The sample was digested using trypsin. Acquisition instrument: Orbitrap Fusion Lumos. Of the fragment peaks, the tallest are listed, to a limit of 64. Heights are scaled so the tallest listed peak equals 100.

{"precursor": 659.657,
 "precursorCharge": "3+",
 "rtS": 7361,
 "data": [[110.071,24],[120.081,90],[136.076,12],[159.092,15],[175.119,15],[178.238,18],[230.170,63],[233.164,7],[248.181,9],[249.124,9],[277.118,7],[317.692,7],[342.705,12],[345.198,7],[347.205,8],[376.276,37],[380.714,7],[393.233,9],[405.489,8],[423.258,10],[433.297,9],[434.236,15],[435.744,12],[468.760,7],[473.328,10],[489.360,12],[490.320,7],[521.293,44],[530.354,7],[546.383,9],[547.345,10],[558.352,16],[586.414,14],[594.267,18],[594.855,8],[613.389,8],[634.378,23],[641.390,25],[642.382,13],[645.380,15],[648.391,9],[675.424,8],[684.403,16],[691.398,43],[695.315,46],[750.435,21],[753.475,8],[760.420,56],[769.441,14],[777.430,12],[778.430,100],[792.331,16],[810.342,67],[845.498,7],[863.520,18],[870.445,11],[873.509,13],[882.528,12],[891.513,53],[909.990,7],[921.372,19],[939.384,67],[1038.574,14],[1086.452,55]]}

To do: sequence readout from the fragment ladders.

Precursor m/z 659.657 at 3+ works out to 1975.949 Da neutral mass.

y ions in order from the C-terminus, measured from water plus a proton (19.018):
y1 175.119: +156.101 = R
y3 347.205: +172.086 = a mass that would fit A + T
y4 434.236: +87.031 = S
y5 594.267: +160.031 = C(+57.02)
y6 695.315: +101.048 = T
y7 810.342: +115.027 = D
y8 939.384: +129.042 = E
y9 1086.452: +147.068 = F
Between the last y ion and the whole peptide (MH+): 890.50 = a gap, left open

Reading the b ions from the N-terminus, with a proton (1.007) as the start:
b1 393.233: +392.226 = Y with the terminal +229.16
b2 521.293: +128.060 = Q
b3 634.378: +113.085 = L/I
b4 691.398: +57.020 = G
b5 778.430: +87.032 = S
b6 891.513: +113.083 = L/I
b7 1038.574: +147.061 = F

Reading, N- to C-terminus: [TMT6plex]-YQLGSLFEDTC[Carbamidomethyl]S[172.086]R (unresolved stretches are given as masses). Each L may be isoleucine.

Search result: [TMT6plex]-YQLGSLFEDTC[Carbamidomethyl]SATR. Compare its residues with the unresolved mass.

Gap 172.086 -> AT (172.085)
Whole peptide: calculated 1975.951 Da, measured 1975.949.

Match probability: 99%
Peak annotations: [(120.081, "F immonium"), (136.076, "Y immonium"), (175.119, "y1"), (230.170, "cleaved tag"), (249.124, "int FE-CO"), (277.118, "int FE"), (347.205, "y3"), (393.233, "b1"), (434.236, "y4"), (521.293, "b2"), (594.267, "y5"), (634.378, "b3"), (691.398, "b4"), (695.315, "y6"), (750.435, "a5"), (760.420, "b5-H2O"), (778.430, "b5"), (792.331, "y7-H2O"), (810.342, "y7"), (863.520, "a6"), (873.509, "b6-H2O"), (891.513, "b6"), (921.372, "y8-H2O"), (939.384, "y8"), (1038.574, "b7"), (1086.452, "y9")]